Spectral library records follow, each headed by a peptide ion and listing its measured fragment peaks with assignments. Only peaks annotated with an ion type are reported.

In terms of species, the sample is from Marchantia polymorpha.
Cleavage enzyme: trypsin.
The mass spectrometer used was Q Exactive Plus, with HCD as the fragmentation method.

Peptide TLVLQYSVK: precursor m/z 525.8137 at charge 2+
- <101.071, 8> = Q immonium
- <129.102, 9> = y1-H2O
- <130.086, 3> = y1-NH3
- <136.075, 3> = Y immonium
- <147.112, 10> = y1
- <185.164, 6> = int(LV-CO)
- <187.108, 1> = int(SV)
- <187.144, 100> = a2
- <197.128, 2> = b2-H2O
- <213.159, 3> = int(LV)
- <215.138, 49> = b2
- <242.149, 5> = int(LQ)
- <246.181, 3> = y2
- <292.130, 1> = int(QY)
- <314.206, 6> = b3
- <333.212, 7> = y3
- <341.218, 3> = int(VLQ)
- <492.242, 2> = int(LQYS)
- <496.275, 11> = y4
- <606.321, 2> = y5-H2O
- <607.310, 5> = y5-NH3
- <624.335, 12> = y5
- <737.417, 31> = y6
- <836.486, 51> = y7
Confidence: 0.99

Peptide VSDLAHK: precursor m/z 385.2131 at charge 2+
- <101.108, 2> = K immonium
- <110.072, 29> = H immonium
- <129.102, 11> = y1-H2O
- <130.087, 7> = y1-NH3
- <147.113, 8> = y1
- <159.113, 34> = a2
- <169.098, 2> = b2-H2O
- <187.108, 20> = b2
- <266.161, 14> = y2-H2O
- <284.172, 29> = y2
- <302.135, 3> = b3
- <316.151, 3> = int(SDL)
- <322.188, 4> = int(LAH)
- <335.678, 11> = y6²⁺
- <355.208, 16> = y3
- <437.215, 8> = int(DLAH)
- <468.292, 18> = y4
- <565.313, 2> = y5-H2O
- <583.320, 37> = y5
- <652.339, 11> = y6-H2O
- <670.351, 100> = y6
Confidence: 0.98

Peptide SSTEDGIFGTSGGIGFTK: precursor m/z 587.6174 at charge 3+
- <102.055, 12> = E immonium
- <120.081, 100> = F immonium
- <129.102, 10> = y1-H2O
- <130.086, 5> = y1-NH3
- <131.081, 6> = int(GT-CO)
- <145.061, 4> = int(SG)
- <147.076, 24> = a2
- <147.113, 13> = y1
- <159.076, 6> = int(GT)
- <161.092, 5> = int(ST-CO)
- <171.076, 6> = int(ST-H2O)
- <175.071, 20> = b2
- <177.101, 4> = int(FG-CO)
- <189.086, 5> = int(ST)
- <203.102, 7> = int(TE-CO)
- <205.097, 8> = int(FG)
- <213.087, 6> = int(TE-H2O)
- <230.149, 4> = y2-H2O
- <231.097, 8> = int(TE)
- <248.160, 17> = y2
- <258.108, 12> = b3-H2O
- <286.139, 8> = int(DGI)
- <288.135, 5> = int(FGT-H2O)
- <302.097, 6> = int(EDG)
- <306.146, 4> = int(FGT)
- <328.112, 4> = int(TED-H2O)
- <346.123, 5> = int(TED)
- <395.228, 7> = y3
- <403.148, 5> = int(TEDG)
- <425.226, 7> = y9-H2O²⁺
- <452.250, 27> = y4
- <453.737, 10> = y10-H2O²⁺
- <527.272, 14> = y11-H2O²⁺
- <559.200, 6> = b6-H2O
- <565.335, 6> = y5
- <577.203, 5> = b6
- <622.355, 19> = y6
- <662.297, 5> = a7
- <672.282, 6> = b7-H2O
- <679.376, 45> = y7
- <690.293, 8> = b7
- <766.408, 39> = y8
- <867.455, 10> = y9
- <906.466, 19> = y10-H2O
- <924.477, 24> = y10
- <1053.535, 21> = y11-H2O
- <1071.543, 8> = y11
Confidence: 0.99

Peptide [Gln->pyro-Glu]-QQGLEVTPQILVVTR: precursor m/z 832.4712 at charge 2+
- <101.071, 7> = Q immonium
- <102.055, 5> = E immonium
- <143.118, 15> = int(GL-CO)
- <171.113, 18> = int(GL)
- <175.118, 13> = y1
- <201.123, 11> = int(VT)
- <226.118, 5> = int(PQ)
- <229.118, 4> = int(EV)
- <240.098, 16> = b2
- <243.134, 15> = int(LE)
- <276.166, 14> = y2
- <297.119, 71> = b3
- <300.155, 23> = int(GLE)
- <312.154, 9> = int(EVT-H2O)
- <330.165, 6> = int(EVT)
- <339.201, 8> = int(PQI)
- <358.211, 5> = y3-NH3
- <375.234, 25> = y3
- <382.208, 92> = a4
- <410.203, 77> = b4
- <452.286, 6> = int(PQIL)
- <463.294, 8> = y8²⁺
- <474.301, 14> = y4
- <521.232, 6> = b5-H2O
- <539.245, 52> = b5
- <551.352, 5> = int(PQILV)
- <587.384, 17> = y5
- <638.312, 10> = b6
- <700.469, 6> = y6
- <739.361, 18> = b7
- <1026.628, 100> = y9
- <1125.697, 70> = y10
- <1254.745, 34> = y11
Confidence: 0.99